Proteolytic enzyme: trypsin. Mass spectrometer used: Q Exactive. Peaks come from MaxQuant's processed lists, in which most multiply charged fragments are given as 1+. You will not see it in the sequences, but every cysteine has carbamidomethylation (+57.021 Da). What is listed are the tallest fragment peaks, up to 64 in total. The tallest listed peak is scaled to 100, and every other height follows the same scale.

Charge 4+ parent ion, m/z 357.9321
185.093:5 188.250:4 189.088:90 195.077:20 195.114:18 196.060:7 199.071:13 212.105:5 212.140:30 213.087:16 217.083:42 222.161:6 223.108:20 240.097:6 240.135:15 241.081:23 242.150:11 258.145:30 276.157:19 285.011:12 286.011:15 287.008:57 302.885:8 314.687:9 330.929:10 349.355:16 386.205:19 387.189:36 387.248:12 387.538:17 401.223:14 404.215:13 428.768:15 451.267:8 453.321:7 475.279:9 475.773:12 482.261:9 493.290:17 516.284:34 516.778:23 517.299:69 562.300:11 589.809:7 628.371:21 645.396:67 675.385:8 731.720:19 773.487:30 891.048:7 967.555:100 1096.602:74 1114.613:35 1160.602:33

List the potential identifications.
  YSEEM[+15.9949]KKIQEK (confidence 99%)

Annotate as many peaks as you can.
a2 223.108
y2-H2O 258.145
y2 276.157
y5-NH3++ 314.687
y3-H2O 386.205
y3-NH3 387.189
y6++ 387.248
y3 404.215
y8-H2O++ 516.284
y8-NH3++ 516.778
y4 517.299
y9++ 589.809
y5-NH3 628.371
y5 645.396
y6 773.487
y9-CH4SO 1114.613
y9-H2O 1160.602

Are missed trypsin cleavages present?
2 skipped, after K6 and K7.

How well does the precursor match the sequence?
With a calculated m/z of 357.9314, the error comes to +1.9 ppm.

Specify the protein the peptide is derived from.
Transcriptional activator protein Pur-alpha (PURA, Q00577), residues 274 to 284.

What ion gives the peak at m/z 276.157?
The peak at m/z 276.157 is the ion y2, which here means the last 2 residues (EK), charge 1+.